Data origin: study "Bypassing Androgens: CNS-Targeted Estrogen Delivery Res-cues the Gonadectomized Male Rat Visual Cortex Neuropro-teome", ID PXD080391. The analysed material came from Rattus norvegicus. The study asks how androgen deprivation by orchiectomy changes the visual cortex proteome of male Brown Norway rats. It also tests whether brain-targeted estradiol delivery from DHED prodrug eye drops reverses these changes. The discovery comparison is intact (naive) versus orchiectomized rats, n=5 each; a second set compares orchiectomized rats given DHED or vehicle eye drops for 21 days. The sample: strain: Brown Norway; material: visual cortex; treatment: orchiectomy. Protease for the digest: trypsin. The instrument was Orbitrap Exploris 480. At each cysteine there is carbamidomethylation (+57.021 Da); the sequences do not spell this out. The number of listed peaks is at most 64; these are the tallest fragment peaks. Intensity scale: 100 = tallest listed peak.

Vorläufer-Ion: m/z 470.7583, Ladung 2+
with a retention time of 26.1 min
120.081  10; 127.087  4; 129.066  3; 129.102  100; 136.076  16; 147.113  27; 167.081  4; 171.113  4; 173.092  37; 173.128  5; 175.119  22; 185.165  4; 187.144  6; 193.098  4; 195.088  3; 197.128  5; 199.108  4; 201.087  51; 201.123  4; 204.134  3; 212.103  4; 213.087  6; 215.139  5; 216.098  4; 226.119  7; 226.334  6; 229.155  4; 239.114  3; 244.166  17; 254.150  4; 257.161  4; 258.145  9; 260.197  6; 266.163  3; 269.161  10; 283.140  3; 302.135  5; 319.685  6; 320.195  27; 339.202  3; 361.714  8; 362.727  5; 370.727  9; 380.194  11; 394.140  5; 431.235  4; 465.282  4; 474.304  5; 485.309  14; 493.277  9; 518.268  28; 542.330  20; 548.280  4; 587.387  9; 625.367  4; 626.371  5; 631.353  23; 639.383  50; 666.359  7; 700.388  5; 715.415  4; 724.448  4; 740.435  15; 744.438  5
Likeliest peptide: AETPGPQIK 99%
Modified residues: none
Chemical formula: C41H69N11O14
Calculated mass: 939.5025 Da
Error: -0.5 ppm
Share of listed intensity explained: 54%
Species: Rattus norvegicus
Measured neutral mass: 939.502 Da
Order taken from the database: A1-E2, P6-Q7
Matched peaks: 129.102: y1-H2O; 201.087: b2; 639.383: y6; 173.092: a2; 320.195: y6^2+; 147.113: y1; 542.330: y5; 740.435: y7; 485.309: y4; 380.194: internal PGPQ; 493.277: internal PGPQI; 361.714: y7-H2O^2+; 260.197: y2; 302.135: b3; 283.140: internal GPQ; 339.202: internal PQI